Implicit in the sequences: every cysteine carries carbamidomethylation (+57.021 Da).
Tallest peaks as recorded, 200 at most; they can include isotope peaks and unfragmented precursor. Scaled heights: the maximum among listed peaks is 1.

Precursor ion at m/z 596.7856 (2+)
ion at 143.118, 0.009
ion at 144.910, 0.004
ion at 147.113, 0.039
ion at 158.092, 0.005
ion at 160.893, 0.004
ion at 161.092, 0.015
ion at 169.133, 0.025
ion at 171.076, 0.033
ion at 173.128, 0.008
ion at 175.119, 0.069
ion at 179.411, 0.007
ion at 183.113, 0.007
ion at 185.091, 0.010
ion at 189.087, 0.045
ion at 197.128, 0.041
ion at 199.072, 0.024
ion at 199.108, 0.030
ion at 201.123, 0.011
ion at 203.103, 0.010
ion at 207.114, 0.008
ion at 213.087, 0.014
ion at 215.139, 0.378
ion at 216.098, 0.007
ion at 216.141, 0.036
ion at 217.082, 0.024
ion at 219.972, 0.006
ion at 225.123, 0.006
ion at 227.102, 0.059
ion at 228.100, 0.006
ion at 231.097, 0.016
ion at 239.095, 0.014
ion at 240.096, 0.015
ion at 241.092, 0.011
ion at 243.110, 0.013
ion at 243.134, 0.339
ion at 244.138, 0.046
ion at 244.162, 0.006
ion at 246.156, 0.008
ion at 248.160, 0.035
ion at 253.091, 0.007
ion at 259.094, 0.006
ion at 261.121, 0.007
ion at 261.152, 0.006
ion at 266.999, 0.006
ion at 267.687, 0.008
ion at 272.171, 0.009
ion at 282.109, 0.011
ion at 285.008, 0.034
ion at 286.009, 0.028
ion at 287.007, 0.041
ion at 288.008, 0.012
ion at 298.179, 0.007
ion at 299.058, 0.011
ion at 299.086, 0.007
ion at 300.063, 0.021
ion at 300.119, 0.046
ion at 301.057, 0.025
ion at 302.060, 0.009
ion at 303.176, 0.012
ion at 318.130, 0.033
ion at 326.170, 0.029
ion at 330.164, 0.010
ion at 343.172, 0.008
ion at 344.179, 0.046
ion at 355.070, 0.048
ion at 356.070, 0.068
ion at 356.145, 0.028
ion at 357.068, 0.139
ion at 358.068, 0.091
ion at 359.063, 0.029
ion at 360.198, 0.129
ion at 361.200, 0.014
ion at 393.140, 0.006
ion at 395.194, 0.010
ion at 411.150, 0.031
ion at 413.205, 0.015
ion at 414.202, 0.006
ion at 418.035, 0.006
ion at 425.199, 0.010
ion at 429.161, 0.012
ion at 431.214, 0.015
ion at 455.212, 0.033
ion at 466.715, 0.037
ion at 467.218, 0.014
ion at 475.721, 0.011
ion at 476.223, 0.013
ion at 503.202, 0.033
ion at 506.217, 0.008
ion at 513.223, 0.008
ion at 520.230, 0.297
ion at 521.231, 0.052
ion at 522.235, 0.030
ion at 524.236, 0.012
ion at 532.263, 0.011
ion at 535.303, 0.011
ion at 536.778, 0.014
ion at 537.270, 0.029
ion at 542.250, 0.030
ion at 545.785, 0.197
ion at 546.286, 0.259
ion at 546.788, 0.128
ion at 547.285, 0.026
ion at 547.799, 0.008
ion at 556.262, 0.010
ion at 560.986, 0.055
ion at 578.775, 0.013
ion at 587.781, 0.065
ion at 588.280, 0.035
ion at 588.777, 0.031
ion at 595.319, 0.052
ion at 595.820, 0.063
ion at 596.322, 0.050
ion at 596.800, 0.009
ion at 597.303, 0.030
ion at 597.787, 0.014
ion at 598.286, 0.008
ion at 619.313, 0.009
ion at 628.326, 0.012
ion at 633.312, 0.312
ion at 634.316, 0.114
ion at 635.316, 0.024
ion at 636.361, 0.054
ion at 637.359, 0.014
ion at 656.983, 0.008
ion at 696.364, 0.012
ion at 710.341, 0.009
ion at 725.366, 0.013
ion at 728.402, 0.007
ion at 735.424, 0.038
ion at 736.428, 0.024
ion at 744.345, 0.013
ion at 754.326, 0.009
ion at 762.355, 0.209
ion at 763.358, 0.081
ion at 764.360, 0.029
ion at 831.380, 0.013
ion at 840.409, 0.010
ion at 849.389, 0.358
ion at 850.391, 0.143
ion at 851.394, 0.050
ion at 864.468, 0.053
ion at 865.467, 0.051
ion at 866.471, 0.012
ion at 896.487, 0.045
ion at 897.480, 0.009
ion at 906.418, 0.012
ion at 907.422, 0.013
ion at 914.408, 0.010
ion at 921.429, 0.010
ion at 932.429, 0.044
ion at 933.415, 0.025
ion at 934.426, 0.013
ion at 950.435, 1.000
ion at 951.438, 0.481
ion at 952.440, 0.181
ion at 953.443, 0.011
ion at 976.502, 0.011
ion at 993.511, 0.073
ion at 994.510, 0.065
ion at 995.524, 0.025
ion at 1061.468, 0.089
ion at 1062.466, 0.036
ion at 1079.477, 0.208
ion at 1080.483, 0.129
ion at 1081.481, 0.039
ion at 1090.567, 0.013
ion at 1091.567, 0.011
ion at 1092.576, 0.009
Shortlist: {"IETSELCGGAR": "99%"}
PTMs: only the fixed ones
Error: +1.1 ppm
Intensity explained: 67%
Cleavages seen: 10 of 10
Protein match: Dynamin-1-like protein (DNM1L, O00429)
Protein's organism: Homo sapiens
Precursor neutral mass: 1191.557 Da
Stretches of unproven order: none
Peak assignments:
ion	m/z
y1-NH3	158.09
int. TS-CO	161.09
int. TS-H2O	171.08
y1	175.12
int. TS	189.09
int. SE-H2O	199.07
int. ET-CO	203.10
int. ET-H2O	213.09
a2	215.14
a2 13C	216.14
int. SE	217.08
b2-H2O	225.12
int. ET	231.10
b2	243.13
b2 13C	244.14
y2	246.16
int. ETS-H2O	300.12
y3	303.18
int. ETS	318.13
b3-H2O	326.17
int. SEL	330.16
y4-NH3	343.17
b3	344.18
y4	360.20
y4 13C	361.20
b4-H2O	413.21
y8++	425.20
b4	431.21
y9-H2O++	466.72
y9-H2O++ 13C	467.22
y9++	475.72
y5-NH3	503.20
y5	520.23
y5 13C	521.23
y5 13C2	522.24
b5-H2O	542.25
precursor-H2O++	587.78
precursor-H2O++ 13C	588.28
precursor-H2O++ 13C2	588.78
y6	633.31
y6 13C	634.32
y6 13C2	635.32
y7-H2O	744.35
y7	762.36
y7 13C	763.36
y7 13C2	764.36
y8-H2O	831.38
y8	849.39
y8 13C	850.39
y8 13C2	851.39
y9-H2O	932.43
y9-NH3	933.42
y9-NH3 13C	934.43
y9	950.44
y9 13C	951.44
y9 13C2	952.44
y9 13C3	953.44
y10-H2O	1061.47
y10-H2O 13C	1062.47
y10	1079.48
y10 13C	1080.48
y10 13C2	1081.48
Looks chimeric with: VPEEVTSTVTK [z=2] - y1 147.11, b2 197.13, y2 248.16, b4 455.21, y7 735.42, y8 864.47, y9 993.51, y10 1090.57

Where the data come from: The biological material was derived from Homo sapiens. Method used for fragmentation: HCD.